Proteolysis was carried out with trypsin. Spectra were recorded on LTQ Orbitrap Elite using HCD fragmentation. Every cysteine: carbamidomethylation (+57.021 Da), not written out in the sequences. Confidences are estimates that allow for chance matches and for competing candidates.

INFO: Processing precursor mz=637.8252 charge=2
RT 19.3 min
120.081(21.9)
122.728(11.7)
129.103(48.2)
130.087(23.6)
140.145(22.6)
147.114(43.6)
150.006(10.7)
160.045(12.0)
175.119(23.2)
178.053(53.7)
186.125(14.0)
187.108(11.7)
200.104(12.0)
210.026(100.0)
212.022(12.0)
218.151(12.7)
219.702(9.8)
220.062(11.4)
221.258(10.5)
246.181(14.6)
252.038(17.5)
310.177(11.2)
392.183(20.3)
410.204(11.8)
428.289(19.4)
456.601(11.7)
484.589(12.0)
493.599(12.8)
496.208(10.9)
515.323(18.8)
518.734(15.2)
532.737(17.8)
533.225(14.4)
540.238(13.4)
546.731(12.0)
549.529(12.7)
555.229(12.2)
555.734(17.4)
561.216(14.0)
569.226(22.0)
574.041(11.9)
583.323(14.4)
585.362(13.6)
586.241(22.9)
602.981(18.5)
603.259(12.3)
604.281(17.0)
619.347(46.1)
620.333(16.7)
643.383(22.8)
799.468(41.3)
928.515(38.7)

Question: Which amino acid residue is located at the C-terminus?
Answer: K (lysine).

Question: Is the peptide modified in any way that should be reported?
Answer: Yes. To be listed: oxidation on M4.

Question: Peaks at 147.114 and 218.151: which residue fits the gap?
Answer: The residue mass of alanine (A) is 71.037, which matches the gap of 71.037.

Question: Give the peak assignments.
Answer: y_1 = 147.114; y_2 = 218.151; y_4 = 428.289; y_5 = 515.323; y_6 = 643.383; y_8 = 799.468; y_9 = 928.515; b_3 = 200.104; y_1-H2O = 129.103; y_1-NH3 = 130.087

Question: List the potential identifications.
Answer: AAGM[Oxidation]EGVQSPIAK
Chance of being right: 0.99
Alternatives: -

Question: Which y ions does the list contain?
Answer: y1, y2, y4, y5, y6, y8 and y9.

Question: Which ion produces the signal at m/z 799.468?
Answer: The signal at m/z 799.468 is annotated y_8: the last 8 residues (GVQSPIAK), charge 1+.

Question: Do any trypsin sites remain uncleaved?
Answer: No.

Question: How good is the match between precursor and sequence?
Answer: m/z (calc) = 637.8241; error = +1.7 ppm.